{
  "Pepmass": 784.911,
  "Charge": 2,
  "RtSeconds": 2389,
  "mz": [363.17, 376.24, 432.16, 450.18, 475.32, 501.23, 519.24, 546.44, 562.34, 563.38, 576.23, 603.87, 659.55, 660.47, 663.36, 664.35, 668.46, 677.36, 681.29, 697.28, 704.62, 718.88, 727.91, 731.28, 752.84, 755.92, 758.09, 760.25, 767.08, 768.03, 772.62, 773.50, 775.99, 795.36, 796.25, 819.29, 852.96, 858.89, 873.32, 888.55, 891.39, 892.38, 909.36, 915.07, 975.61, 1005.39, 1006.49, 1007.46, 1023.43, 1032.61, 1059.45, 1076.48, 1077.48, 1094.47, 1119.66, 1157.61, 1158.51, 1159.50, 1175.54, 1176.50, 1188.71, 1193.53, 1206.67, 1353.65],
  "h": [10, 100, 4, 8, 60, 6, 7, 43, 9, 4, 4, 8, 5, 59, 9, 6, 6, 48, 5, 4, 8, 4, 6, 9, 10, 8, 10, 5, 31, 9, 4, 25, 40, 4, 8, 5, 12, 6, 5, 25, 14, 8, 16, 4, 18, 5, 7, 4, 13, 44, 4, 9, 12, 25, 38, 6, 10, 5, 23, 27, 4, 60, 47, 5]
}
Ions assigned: 363.17 [b3], 376.24 [y1], 432.16 [b4-18], 450.18 [b4], 475.32 [y2], 519.24 [b5-18], 546.44 [y3], 576.23 [b6-18], 603.87 [y10^2], 660.47 [y4], 663.36 [b7-18], 677.36 [y11^2], 681.29 [b7], 727.91 [y12^2], 773.50 [y5], 775.99 [parent-18^2], 796.25 [b8], 888.55 [y6], 891.39 [b9-18], 909.36 [b9], 975.61 [y7], 1005.39 [b10-18], 1006.49 [b10-17], 1007.46 [b10-17 13C], 1023.43 [b10], 1032.61 [y8], 1076.48 [b11-18], 1077.48 [b11-17], 1094.47 [b11], 1119.66 [y9], 1175.54 [b12-18], 1176.50 [b12-17], 1188.71 [y10-18], 1193.53 [b12], 1206.67 [y10], 1353.65 [y11]
Ranked matches:
#1 NTFSSGSDLNAVK[TMT6plex] [99%]
Modifications: a TMT 6/10/11-plex tag on K13 | Calculated mass: 1567.8045 Da | Intensity explained: 80% | Bond coverage: 12 of 12 | Taxon: Homo sapiens | Residues whose order the peaks leave open: none

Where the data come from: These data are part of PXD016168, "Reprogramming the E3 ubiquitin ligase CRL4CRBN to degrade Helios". The sample was obtained from Homo sapiens. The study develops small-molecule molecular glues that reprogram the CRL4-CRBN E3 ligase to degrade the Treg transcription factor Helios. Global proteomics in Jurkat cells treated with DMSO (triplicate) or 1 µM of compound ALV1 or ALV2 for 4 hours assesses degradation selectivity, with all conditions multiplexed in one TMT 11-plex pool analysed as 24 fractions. For digestion, trypsin was used. MS2 spectra: CID, acquired on Orbitrap Fusion Lumos. Low-resolution MS/MS; allow 0.5 m/z on fragment masses.